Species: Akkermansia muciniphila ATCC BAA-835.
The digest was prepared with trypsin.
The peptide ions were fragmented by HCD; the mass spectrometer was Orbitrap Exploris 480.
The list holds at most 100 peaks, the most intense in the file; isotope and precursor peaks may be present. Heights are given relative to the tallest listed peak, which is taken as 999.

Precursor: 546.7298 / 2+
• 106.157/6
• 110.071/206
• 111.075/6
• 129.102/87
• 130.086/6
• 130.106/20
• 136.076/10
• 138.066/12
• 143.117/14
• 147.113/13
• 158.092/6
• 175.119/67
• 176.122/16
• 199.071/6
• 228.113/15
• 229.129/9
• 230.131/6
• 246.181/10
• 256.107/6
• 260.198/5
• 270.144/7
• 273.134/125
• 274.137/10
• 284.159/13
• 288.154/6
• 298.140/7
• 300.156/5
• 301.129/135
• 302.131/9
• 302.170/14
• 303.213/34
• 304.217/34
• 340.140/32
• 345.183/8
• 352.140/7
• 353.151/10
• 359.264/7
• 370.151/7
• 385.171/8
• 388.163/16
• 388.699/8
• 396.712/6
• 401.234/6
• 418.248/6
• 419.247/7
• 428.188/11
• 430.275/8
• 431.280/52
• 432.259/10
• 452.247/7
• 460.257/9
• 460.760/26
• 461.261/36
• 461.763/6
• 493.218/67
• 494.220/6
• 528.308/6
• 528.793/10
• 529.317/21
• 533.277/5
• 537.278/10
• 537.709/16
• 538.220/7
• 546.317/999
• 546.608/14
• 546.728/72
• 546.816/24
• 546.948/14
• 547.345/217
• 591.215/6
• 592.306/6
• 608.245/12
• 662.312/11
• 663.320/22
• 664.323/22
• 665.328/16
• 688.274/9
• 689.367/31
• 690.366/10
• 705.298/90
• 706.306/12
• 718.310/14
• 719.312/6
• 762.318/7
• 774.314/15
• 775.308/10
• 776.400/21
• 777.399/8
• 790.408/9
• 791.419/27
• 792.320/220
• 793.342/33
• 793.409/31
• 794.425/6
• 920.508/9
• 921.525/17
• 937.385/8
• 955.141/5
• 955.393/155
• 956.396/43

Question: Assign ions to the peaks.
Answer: 175.12 (y1+), 493.22 (y4+), 608.25 (y5+), 705.30 (y6+), 353.15 (y6++), 792.32 (y7+), 955.39 (y8+), 301.13 (b2+), 388.16 (b3+), 158.09 (y1-NH3+), 591.22 (y5-NH3+), 688.27 (y6-NH3+), 774.31 (y7-H2O+), 775.31 (y7-NH3+), 937.39 (y8-H2O+), 370.15 (b3-H2O+), 273.13 (a2+), 538.22 (precursor-NH3++), 546.73 (precursor++), 110.07 (immonium H), 136.08 (immonium Y), 111.08 (immonium H 13C), 176.12 (y1+ 13C), 274.14 (a2+ 13C), 302.13 (b2+ 13C), 494.22 (y4+ 13C), 706.31 (y6+ 13C), 956.40 (y8+ 13C)

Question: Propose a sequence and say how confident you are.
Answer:
1. HYSPDTNCR | 99%

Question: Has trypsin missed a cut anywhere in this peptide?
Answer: No missed sites.